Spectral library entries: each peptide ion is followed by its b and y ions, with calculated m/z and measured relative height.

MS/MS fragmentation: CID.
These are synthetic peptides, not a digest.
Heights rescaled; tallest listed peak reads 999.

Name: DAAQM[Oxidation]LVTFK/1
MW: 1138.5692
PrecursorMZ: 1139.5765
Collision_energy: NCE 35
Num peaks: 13
386.167 23 b(4)
395.229 121 y(3)
494.297 313 y(4)
533.202 117 b(5)
607.381 215 y(5)
646.286 336 b(6)
745.355 549 b(7)
754.417 177 y(6)
846.403 247 b(8)
882.475 129 y(7)
953.512 199 y(8)
993.471 371 b(9)
1024.550 999 y(9)

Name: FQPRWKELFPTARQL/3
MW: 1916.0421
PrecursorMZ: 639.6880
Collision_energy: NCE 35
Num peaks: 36
244.153 3 y(4)(2+)
260.160 18 y(2)
265.148 1 b(4)(2+)
276.134 163 b(2)
343.203 119 y(6)(2+)
358.187 8 b(5)(2+)
373.187 2 b(3)
416.262 53 y(3)
416.737 53 y(7)(2+)
422.235 11 b(6)(2+)
473.279 7 y(8)(2+)
486.756 60 b(7)(2+)
487.299 67 y(4)
529.288 49 b(4)
543.298 97 b(8)(2+)
588.346 120 y(5)
601.848 51 y(10)(2+)
616.832 223 b(9)(2+)
665.359 18 b(10)(2+)
685.399 999 y(6)
694.888 5 y(11)(2+)
715.367 34 b(5)
751.401 13 b(12)(2+)
821.465 757 y(13)(2+)
829.452 45 b(13)(2+)
832.468 138 y(7)
843.462 43 b(6)
885.494 33 y(14)(2+)
893.481 24 b(14)(2+)
945.552 42 y(8)
972.505 33 b(7)
1074.594 22 y(9)
1085.589 34 b(8)
1232.657 71 b(9)
1388.769 1 y(11)
1430.758 1 b(11)

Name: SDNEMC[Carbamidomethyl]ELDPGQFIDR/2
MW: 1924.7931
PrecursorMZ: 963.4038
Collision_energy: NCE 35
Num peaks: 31
290.146 14 y(2)
317.109 1 b(3)
403.230 40 y(3)
446.152 15 b(4)
474.233 3 y(8)(2+)
530.775 1 y(9)(2+)
550.298 148 y(4)
577.192 29 b(5)
595.296 4 y(10)(2+)
675.311 6 y(11)(2+)
678.357 19 y(5)
735.378 30 y(6)
737.223 36 b(6)
805.353 6 y(13)(2+)
832.431 999 y(7)
866.266 54 b(7)
919.888 17 y(15)(2+)
947.458 350 y(8)
979.350 80 b(8)
1060.542 92 y(9)
1094.376 473 b(9)
1189.585 66 y(10)
1191.429 29 b(10)
1248.451 8 b(11)
1349.615 54 y(11)
1376.509 44 b(12)
1480.656 26 y(12)
1523.578 12 b(13)
1609.698 1 y(13)
1636.662 12 b(14)
1751.689 1 b(15)